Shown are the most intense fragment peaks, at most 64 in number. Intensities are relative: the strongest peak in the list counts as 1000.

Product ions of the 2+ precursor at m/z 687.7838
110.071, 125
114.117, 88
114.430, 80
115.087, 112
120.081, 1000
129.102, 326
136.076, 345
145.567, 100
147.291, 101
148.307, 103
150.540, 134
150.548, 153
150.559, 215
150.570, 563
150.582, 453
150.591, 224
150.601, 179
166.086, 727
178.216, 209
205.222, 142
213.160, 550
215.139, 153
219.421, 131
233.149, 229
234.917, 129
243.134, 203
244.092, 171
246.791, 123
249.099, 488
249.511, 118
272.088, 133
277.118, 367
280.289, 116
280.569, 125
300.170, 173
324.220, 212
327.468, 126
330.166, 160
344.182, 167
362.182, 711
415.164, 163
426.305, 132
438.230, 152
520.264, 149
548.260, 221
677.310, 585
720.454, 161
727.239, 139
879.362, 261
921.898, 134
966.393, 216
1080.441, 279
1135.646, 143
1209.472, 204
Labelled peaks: 166.086 y1; 249.099 b2; 362.182 b3; 548.260 b4; 677.310 b5; 879.362 b7; 966.393 b8; 1080.441 b9; 1209.472 b10; 277.118 y2-H2O; 520.264 a4; 244.092 int NE; 300.170 int IW; 110.071 imm. H; 120.081 imm. F
Potential peptides:
1. [-17.0265]-QHIWESDSNEF (99%)
Modified residues: cyclisation to pyroglutamate on the N-terminus; Chemical formula: C61H79N15O22; Theoretical neutral mass: 1373.5524 Da; Mass error: +0.5 ppm; Cleavages seen: 8 of 10; Measured neutral mass: 1373.553 Da

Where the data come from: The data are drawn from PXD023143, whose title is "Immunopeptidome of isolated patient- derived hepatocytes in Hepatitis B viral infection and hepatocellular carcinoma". Sampled organism(s): Homo sapiens. The sample: extract: HLA-I bound peptides (immunoprecipitation). No protease was added before measurement. Mass spectrometer: Orbitrap Fusion Lumos. Fragmentation method: HCD.